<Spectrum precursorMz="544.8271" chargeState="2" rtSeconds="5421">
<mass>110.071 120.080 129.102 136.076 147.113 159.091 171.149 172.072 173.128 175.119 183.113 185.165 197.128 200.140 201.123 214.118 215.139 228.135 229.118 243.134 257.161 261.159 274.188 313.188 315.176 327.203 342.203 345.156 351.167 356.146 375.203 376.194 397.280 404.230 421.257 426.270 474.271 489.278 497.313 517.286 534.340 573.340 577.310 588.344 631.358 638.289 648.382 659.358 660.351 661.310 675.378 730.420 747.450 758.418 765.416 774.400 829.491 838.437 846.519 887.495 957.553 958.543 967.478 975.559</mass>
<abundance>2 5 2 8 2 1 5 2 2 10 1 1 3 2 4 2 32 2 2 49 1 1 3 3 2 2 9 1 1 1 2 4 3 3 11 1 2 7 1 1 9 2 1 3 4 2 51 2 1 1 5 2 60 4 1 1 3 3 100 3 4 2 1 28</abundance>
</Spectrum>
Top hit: LEVVNIFVR
Estimated probability: 0.99
Theoretical neutral mass: 1087.6390 Da | Mass error: +0.6 ppm | Share of listed intensity explained: 83% | Neutral mass: 1087.640 Da | Residues the ladder does not order: none
Annotated peaks: 175.119 y(1)+ | 274.188 y(2)+ | 421.257 y(3)+ | 534.340 y(4)+ | 648.382 y(5)+ | 747.450 y(6)+ | 846.519 y(7)+ | 975.559 y(8)+ | 243.134 b(2)+ | 342.203 b(3)+ | 257.161 y(2)-NH3+ | 404.230 y(3)-NH3+ | 631.358 y(5)-NH3+ | 730.420 y(6)-NH3+ | 829.491 y(7)-NH3+ | 957.553 y(8)-H2O+ | 958.543 y(8)-NH3+ | 215.139 a(2)+ | 200.140 internal NI-CO | 201.123 internal EV-CO | 214.118 internal VN | 228.135 internal NI | 229.118 internal EV | 261.159 internal IF | 313.188 internal VVN | 327.203 internal VNI | 375.203 internal NIF | 426.270 internal VVNI | 474.271 internal VNIF | 120.080 imm(F)

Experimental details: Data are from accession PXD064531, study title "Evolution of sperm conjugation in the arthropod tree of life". The digesting enzyme was trypsin. Recorded on Orbitrap Fusion Lumos.